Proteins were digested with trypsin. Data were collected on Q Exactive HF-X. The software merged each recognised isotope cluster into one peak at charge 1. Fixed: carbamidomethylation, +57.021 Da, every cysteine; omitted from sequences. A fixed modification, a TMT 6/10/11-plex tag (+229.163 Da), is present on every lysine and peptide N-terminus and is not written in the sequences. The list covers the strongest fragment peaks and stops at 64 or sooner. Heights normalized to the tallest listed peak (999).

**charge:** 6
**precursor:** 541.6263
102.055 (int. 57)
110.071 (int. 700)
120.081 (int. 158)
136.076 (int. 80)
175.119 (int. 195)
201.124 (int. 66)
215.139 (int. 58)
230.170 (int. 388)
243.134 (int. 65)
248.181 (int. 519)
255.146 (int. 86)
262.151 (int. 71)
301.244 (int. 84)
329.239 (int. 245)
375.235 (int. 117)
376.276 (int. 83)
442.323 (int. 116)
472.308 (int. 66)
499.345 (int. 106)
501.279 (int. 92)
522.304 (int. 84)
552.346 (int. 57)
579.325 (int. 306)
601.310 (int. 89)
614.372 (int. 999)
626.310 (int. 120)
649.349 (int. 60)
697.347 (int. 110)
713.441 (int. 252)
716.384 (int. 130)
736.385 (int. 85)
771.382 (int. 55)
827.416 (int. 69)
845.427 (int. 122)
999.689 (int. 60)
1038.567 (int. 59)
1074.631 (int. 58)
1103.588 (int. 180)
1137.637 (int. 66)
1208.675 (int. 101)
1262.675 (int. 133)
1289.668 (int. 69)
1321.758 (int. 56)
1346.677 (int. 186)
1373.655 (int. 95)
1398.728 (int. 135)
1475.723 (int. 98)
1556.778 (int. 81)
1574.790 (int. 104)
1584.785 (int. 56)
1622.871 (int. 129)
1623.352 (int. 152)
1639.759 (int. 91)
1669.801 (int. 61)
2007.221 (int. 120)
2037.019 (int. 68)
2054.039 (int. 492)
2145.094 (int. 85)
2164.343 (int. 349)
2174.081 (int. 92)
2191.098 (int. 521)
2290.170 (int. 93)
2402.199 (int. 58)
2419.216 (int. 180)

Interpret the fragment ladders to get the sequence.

Precursor m/z 541.6263 at 6+ works out to 3243.714 Da neutral mass.

y ladder, read from the C-terminal end, beginning with water plus a proton (19.018):
y1 175.119: +156.101 = R
y2 262.151: +87.032 = S
y3 375.235: +113.084 = L/I
y4 522.304: +147.069 = F
y5 579.325: +57.021 = G
y6 716.384: +137.059 = H
y7 845.427: +129.043 = E
y(n) 1373.655: +528.228 = a gap that this step does not resolve
y(n) 1639.759: +266.104 = a mass that would fit E + H
y(n) 2054.039: +414.280 = a mass that would fit G + K(+229.16)
y(n) 2191.098: +137.059 = H
y(n) 2290.170: +99.072 = V
y(n) 2419.216: +129.046 = E
From: last y ion; to: whole peptide (MH+); difference: 825.51 = a gap that this step does not resolve

With a proton (1.007) as the starting point, the b ladder from the N-terminus reads:
b1 329.239: +328.232 = V with the terminal +229.16
b2 442.323: +113.084 = L/I
b3 499.345: +57.022 = G
b4 614.372: +115.027 = D
b5 713.441: +99.069 = V

From b 713.441, y 2419.216 and the neutral mass: 113.07 = L/I

Reading, N- to C-terminus: VLGDVLEVH{414.280}{266.104}{528.228}EHGFLSR (unresolved stretches are given as masses). Any L could be I.

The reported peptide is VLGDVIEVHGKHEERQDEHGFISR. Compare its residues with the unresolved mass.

GK[+229.1629] accounts for the 414.280 gap (calc. 414.279).
HE accounts for the 266.104 gap (calc. 266.102).
ERQD accounts for the 528.228 gap (calc. 528.229).
Total: 3243.715 Da calculated, 3243.714 Da from the precursor.

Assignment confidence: 99%
Fragment matches:
102.055,imm E
110.071,imm H
120.081,imm F
175.119,y(1)
201.124,int(IS)
215.139,int(IE-CO)
230.170,tag ion
243.134,int(IE)
262.151,y(2)
301.244,a(1)
329.239,b(1)
375.235,y(3)
442.323,b(2)
499.345,b(3)
522.304,y(4)
552.346,int(HGK)
579.325,y(5)
614.372,b(4)
713.441,b(5)
716.384,y(6)
827.416,y(7)-H2O
845.427,y(7)
1373.655,y(11)
1622.871,precursor^2
1639.759,y(13)
2037.019,y(15)-NH3
2054.039,y(15)
2174.081,y(16)-NH3
2191.098,y(16)
2290.170,y(17)
2402.199,y(18)-NH3
2419.216,y(18)